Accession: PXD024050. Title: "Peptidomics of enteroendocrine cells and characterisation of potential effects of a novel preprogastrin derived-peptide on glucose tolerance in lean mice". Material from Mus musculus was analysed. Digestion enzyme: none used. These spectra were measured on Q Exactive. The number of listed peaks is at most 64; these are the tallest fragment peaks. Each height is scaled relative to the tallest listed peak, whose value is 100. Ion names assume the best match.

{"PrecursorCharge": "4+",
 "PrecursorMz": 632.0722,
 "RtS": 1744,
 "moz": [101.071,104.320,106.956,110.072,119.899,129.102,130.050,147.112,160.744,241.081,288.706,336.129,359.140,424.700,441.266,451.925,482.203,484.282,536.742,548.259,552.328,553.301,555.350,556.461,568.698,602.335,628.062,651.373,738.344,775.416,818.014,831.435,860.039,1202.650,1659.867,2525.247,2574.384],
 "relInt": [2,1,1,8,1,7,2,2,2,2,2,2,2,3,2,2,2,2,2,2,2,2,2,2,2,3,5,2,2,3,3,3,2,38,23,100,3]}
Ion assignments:
  147.112 y1+
  553.301 y9++
  1202.650 y10+
  651.373 y11++
  1659.867 y14+
  130.050 b1+
  482.203 b4+
  738.344 b6+
  129.102 y1-H2O+
  484.282 y4-H2O+
  336.129 b3-H2O+
  424.700 b7-H2O++
  2525.247 prec+
  359.140 int. PC(cam)T
  101.071 immonium Q
  110.072 immonium H
Possible peptides:
1. (ac)-SSHQQKQPC(cam)TVPPQLHQQQVK: high
Mods: acetylation on the N-terminus and carbamidomethylation on C9; Error: -0.3 ppm; Share of listed intensity explained: 80%; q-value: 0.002; Protein match: Cornifin-A (Sprr1a, Q62266); Protein positions: 2-22; Protein's organism: Mus musculus; Residues whose order the peaks leave open: S2-Q4, Q5-K6, P8-T10, P13-V20